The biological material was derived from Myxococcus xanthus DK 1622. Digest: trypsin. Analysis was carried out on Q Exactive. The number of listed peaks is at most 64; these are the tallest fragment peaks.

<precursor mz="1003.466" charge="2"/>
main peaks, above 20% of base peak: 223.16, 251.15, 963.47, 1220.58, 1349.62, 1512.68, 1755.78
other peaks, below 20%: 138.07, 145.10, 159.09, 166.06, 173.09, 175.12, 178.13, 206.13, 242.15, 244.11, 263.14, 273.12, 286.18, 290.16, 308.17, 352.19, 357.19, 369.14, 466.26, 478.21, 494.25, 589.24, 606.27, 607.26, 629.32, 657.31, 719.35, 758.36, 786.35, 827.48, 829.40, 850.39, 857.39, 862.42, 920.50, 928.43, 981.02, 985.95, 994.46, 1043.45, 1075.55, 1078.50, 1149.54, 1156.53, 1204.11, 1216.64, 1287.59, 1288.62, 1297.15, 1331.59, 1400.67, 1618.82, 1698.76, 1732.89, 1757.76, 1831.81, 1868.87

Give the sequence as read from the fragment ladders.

Precursor: m/z 1003.466; charge: 2+; neutral mass: 2004.917 Da.

y series, C-terminal residue first, counted from water plus a proton (19.018):
y1 175.12: +156.10 = R
y ion 478.21: +303.09 = residues left unassigned
y ion 606.27: +128.06 = Q
y ion 719.35: +113.08 = L/I
y ion 850.39: +131.04 = M
y ion 963.47: +113.08 = L/I
y ion 1078.50: +115.03 = D
y ion 1149.54: +71.04 = A
y ion 1220.58: +71.04 = A
y ion 1349.62: +129.04 = E
y ion 1512.68: +163.06 = Y
y ion 1698.76: +186.08 = W
y ion 1755.78: +57.02 = G
y ion 1868.87: +113.09 = L/I
Subtracting the last y ion from MH+: 137.05 = H

b-ion ladder, read starting at the N-terminus, from a single proton (1.007):
b2 251.15: +250.14 = a gap that could be H + L/I
b3 308.17: +57.02 = G
b4 494.25: +186.08 = W
b5 657.31: +163.06 = Y
b6 786.35: +129.04 = E
b7 857.39: +71.04 = A
b8 928.43: +71.04 = A
b9 1043.45: +115.02 = D
b10 1156.53: +113.08 = L/I
b12 1400.67: +244.14 = a gap that could be F + P, or L/I + M
b ion 1831.81: +431.14 = residues left unassigned
Interval from the last b ion to the full peptide (MH+ less H2O): 156.10 = R

Together the steps give HLGWYEAADLMLQ(303.09 Da)R, with each open stretch written as its mass. L stands for leucine or isoleucine, which have the same mass.

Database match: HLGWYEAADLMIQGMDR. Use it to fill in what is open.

303.09 = GMD (calculated 303.089)
Total: 2004.919 Da calculated, 2004.917 Da from the precursor.

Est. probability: 99%
Explained peaks:
* 159.09 = immonium W
* 175.12 = y_1
* 223.16 = a_2
* 242.15 = int. IQ
* 244.11 = int. GW
* 251.15 = b_2
* 273.12 = y_2-NH3
* 290.16 = b_3-H2O
* 308.17 = b_3
* 357.19 = int. LGW
* 466.26 = a_4
* 478.21 = y_4
* 494.25 = b_4
* 589.24 = y_5-NH3
* 606.27 = y_5
* 629.32 = a_5
* 657.31 = b_5
* 719.35 = y_6
* 758.36 = a_6
* 786.35 = b_6
* 829.40 = a_7
* 850.39 = y_7
* 857.39 = b_7
* 928.43 = b_8
* 963.47 = y_8
* 994.46 = precursor-H2O 2+
* 1043.45 = b_9
* 1078.50 = y_9
* 1149.54 = y_10
* 1156.53 = b_10
* 1220.58 = y_11
* 1287.59 = b_11
* 1349.62 = y_12
* 1400.67 = b_12
* 1512.68 = y_13
* 1698.76 = y_14
* 1755.78 = y_15
* 1831.81 = b_16
* 1868.87 = y_16